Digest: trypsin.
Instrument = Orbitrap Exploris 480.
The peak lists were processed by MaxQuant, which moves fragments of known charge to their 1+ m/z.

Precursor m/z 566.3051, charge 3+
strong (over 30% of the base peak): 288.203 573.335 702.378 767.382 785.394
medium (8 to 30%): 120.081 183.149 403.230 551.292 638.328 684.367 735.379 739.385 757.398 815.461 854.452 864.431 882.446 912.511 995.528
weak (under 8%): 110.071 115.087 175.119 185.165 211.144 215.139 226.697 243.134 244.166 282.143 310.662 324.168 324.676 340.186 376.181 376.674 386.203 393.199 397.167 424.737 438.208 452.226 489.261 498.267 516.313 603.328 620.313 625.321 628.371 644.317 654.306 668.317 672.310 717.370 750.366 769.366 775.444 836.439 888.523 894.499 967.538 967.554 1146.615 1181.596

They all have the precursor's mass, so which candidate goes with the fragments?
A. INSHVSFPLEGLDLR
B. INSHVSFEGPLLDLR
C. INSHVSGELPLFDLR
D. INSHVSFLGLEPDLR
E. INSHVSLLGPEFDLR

A fits best.

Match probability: 99%
Peak assignments: 702.378: y6; 785.394: b7; 573.335: y5; 288.203: y2; 767.382: b7-H2O; 912.511: y8; 815.461: y7; 882.446: b8; 757.398: a7; 864.431: b8-H2O; 120.081: imm(F); 684.367: y6-H2O; 403.230: y3; 854.452: a8; 551.292: b5; 638.328: b6; 183.149: internal PL-CO; 995.528: b9; 967.538: a9; 516.313: y4; 211.144: internal PL; 175.119: y1; 340.186: internal PLE; 620.313: b6-H2O; 243.134: internal LE; 452.226: b4; 215.139: internal LE-CO; 438.208: internal NSHV; 1146.615: y10; 894.499: y8-H2O; 489.261: b9-H2O(2+); 625.321: internal PLEGLD; 1181.596: b11; 324.168: internal SHV; 110.071: imm(H); 498.267: b9(2+); 393.199: b7(2+); 386.203: y3-NH3; 310.662: b6-H2O(2+)